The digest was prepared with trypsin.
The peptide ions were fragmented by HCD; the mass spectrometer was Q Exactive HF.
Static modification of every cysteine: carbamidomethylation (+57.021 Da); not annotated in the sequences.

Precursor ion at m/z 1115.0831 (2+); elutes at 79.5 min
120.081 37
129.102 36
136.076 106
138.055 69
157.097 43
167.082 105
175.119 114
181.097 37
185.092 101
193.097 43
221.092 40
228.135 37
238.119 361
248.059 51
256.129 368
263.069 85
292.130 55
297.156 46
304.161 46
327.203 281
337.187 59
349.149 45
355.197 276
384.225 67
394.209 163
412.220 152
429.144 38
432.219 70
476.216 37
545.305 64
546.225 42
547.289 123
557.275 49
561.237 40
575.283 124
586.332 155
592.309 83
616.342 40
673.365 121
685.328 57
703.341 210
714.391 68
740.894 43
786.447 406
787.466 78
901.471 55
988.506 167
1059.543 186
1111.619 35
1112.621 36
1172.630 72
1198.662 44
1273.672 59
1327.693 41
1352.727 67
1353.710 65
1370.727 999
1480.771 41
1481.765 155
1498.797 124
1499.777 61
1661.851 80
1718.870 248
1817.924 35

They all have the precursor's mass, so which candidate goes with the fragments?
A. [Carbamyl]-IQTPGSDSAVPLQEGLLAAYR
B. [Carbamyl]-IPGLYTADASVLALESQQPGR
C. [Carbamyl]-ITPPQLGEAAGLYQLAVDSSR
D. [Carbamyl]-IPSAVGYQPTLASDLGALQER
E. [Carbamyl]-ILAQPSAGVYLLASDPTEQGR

D
Matched b and y ions: 2 for A, 3 for B, 3 for C, 19 for D and 2 for E.

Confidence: 90%
What each peak is: a1 = 129.102, imm. Y = 136.076, b1 = 157.097, PS-H2O internal = 167.082, y1 = 175.119, PS internal = 185.092, GY-CO internal = 193.097, GY internal = 221.092, AVG internal = 228.135, PSA-H2O internal = 238.119, PSA internal = 256.129, YQ internal = 292.130, y2 = 304.161, GYQ internal = 349.149, PSAV internal = 355.197, a4 = 384.225, b4-H2O = 394.209, b4 = 412.220, y3 = 432.219, y4 = 545.305, PSAVGY internal = 575.283, y5 = 616.342, y6 = 673.365, y14-H2O++ = 740.894, y7 = 786.447, y8 = 901.471, y9 = 988.506, y10 = 1059.543, y11 = 1172.630, y12 = 1273.672, y13-H2O = 1352.727, y13-NH3 = 1353.710, y13 = 1370.727, y14-H2O = 1480.771, y14-NH3 = 1481.765, y14 = 1498.797, y15 = 1661.851, y16 = 1718.870, y17 = 1817.924